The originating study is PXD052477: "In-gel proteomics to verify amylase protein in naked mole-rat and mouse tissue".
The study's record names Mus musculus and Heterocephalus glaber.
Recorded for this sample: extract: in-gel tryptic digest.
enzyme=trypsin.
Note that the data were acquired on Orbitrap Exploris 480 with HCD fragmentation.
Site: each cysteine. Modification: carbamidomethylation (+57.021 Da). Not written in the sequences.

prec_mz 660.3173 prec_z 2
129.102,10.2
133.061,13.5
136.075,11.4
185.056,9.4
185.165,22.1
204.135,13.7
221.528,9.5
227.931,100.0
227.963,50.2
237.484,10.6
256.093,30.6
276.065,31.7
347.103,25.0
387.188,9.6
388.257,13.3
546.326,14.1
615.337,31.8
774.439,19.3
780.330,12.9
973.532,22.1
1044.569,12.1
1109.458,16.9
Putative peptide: DCAAQLDASALGK - 99%
Theoretical neutral mass: 1318.6187 Da
Precursor error: +1.0 ppm
Intensity explained: 35%
Bond coverage: 6 of 12
Taxon: Heterocephalus glaber
Residues the ladder does not order: D1-C2, A4-Q5, L6-D7, A8-S9, A10-L11, G12-K13
Peak assignments:
y1-18: 129.10
y2: 204.14
b2: 276.07
b3: 347.10
int(LDAS): 387.19
y4: 388.26
y6: 546.33
y8: 774.44
y10: 973.53
y11: 1044.57